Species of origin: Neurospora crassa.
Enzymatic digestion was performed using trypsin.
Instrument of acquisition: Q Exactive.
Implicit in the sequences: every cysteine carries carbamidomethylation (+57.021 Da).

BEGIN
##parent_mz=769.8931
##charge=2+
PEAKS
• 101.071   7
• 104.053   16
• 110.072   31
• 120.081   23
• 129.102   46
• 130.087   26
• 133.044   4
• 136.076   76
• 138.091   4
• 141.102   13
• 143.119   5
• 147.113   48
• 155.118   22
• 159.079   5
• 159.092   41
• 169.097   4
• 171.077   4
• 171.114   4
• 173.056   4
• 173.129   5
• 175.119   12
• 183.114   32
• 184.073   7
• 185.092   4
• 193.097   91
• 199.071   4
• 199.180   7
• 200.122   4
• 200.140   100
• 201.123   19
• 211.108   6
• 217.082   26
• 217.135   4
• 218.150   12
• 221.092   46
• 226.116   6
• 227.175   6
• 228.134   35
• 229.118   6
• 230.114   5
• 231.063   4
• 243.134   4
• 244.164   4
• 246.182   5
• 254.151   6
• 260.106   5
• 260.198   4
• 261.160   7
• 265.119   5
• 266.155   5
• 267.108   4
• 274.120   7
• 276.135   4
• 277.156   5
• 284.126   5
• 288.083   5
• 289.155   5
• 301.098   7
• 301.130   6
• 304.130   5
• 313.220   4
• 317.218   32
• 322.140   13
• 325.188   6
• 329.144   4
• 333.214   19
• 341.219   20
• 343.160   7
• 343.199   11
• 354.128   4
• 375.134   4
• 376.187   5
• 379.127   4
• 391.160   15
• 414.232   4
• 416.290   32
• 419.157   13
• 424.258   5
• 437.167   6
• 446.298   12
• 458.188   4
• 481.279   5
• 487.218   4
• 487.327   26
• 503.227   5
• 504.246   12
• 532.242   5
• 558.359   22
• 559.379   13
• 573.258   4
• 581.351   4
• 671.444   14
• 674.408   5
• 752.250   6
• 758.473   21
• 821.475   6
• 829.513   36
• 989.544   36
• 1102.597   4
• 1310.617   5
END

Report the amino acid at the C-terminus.
K, that is, lysine.

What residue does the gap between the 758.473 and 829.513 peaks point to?
Peak-to-peak difference 71.040; matches alanine (A), residue mass 71.037.

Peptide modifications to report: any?
No.

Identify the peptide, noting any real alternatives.
1. GYTDLCASLAAVGLK [0.90]

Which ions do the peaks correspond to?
{"129.102": "y1-H2O", "130.087": "y1-NH3", "133.044": "immonium C(cam)", "136.076": "immonium Y", "143.119": "internal AV-CO", "147.113": "y1", "171.114": "internal AV", "173.129": "internal SL-CO", "183.114": "internal SL-H2O", "193.097": "a2", "199.071": "internal TD-H2O", "201.123": "internal SL", "217.082": "internal TD", "221.092": "b2", "228.134": "internal AVG", "229.118": "internal DL", "260.198": "y2", "265.119": "internal YT", "274.120": "internal LC", "304.130": "b3-H2O", "317.218": "y3", "322.140": "b3", "341.219": "internal AVGL", "343.199": "internal ASLA", "416.290": "y4", "419.157": "b4-H2O", "437.167": "b4", "487.327": "y5", "532.242": "b5-H2O", "558.359": "y6", "671.444": "y7", "758.473": "y8", "829.513": "y9", "989.544": "y10"}

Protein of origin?
Aspartokinase (NCU04118, Q1K7N1), residues 240 to 254.

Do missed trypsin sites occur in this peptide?
No missed sites.

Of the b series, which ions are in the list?
b2, b3 and b4.